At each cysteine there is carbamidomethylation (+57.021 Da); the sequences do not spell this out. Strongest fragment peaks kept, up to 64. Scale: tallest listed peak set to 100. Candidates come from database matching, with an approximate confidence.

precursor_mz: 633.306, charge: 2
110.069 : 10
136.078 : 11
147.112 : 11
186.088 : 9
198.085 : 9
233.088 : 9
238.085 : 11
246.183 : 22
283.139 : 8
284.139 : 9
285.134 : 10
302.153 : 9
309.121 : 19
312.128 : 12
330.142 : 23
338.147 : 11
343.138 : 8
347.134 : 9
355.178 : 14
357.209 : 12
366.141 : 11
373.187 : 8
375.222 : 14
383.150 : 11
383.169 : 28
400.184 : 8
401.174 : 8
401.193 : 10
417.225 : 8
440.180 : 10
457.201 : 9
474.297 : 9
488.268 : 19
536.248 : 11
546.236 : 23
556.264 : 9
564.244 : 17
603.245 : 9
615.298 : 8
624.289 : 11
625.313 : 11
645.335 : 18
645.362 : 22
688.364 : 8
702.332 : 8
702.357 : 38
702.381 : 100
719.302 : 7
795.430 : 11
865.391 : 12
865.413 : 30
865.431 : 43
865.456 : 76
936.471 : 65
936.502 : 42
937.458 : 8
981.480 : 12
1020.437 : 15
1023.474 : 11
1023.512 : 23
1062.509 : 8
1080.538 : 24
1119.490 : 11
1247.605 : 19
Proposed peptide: GGAGSAYGGNVEVK - 90%
Formula: C53H84N16O20
Cleavages seen: 10 of 13
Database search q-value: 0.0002
Measured neutral mass: 1264.597 Da
Peak identities:
110.069 : 10 (n/a)
136.078 : 11 (imm. Y)
147.112 : 11 (y1)
186.088 : 9 (b3)
198.085 : 9 (n/a)
233.088 : 9 (n/a)
238.085 : 11 (n/a)
246.183 : 22 (y2)
283.139 : 8 (n/a)
284.139 : 9 (n/a)
285.134 : 10 (n/a)
302.153 : 9 (n/a)
309.121 : 19 (n/a)
312.128 : 12 (b5-H2O)
330.142 : 23 (b5)
338.147 : 11 (n/a)
343.138 : 8 (n/a)
347.134 : 9 (n/a)
355.178 : 14 (n/a)
357.209 : 12 (y3-H2O)
366.141 : 11 (n/a)
373.187 : 8 (n/a)
375.222 : 14 (y3)
383.150 : 11 (n/a)
383.169 : 28 (b6-H2O)
400.184 : 8 (int. GNVE)
401.174 : 8 (b6)
401.193 : 10 (n/a)
417.225 : 8 (n/a)
440.180 : 10 (n/a)
457.201 : 9 (n/a)
474.297 : 9 (y4)
488.268 : 19 (n/a)
536.248 : 11 (a7)
546.236 : 23 (b7-H2O)
556.264 : 9 (n/a)
564.244 : 17 (b7)
603.245 : 9 (b8-H2O)
615.298 : 8 (n/a)
624.289 : 11 (n/a)
625.313 : 11 (n/a)
645.335 : 18 (n/a)
645.362 : 22 (y6)
688.364 : 8 (n/a)
702.332 : 8 (n/a)
702.357 : 38 (n/a)
702.381 : 100 (y7)
719.302 : 7 (n/a)
795.430 : 11 (n/a)
865.391 : 12 (n/a)
865.413 : 30 (n/a)
865.431 : 43 (y8)
865.456 : 76 (n/a)
936.471 : 65 (y9)
936.502 : 42 (n/a)
937.458 : 8 (n/a)
981.480 : 12 (n/a)
1020.437 : 15 (b12)
1023.474 : 11 (n/a)
1023.512 : 23 (y10)
1062.509 : 8 (y11-H2O)
1080.538 : 24 (y11)
1119.490 : 11 (b13)
1247.605 : 19 (n/a)

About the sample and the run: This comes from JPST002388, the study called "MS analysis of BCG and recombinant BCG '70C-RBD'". Recorded for this sample: organism: Mycobacterium bovis BCG; medium: Sauton medium; extract: SDS-PAGE gel band, in-gel trypsin digest. Enzyme: trypsin. The mass spectrometer used for acquisition was TripleTOF 5600.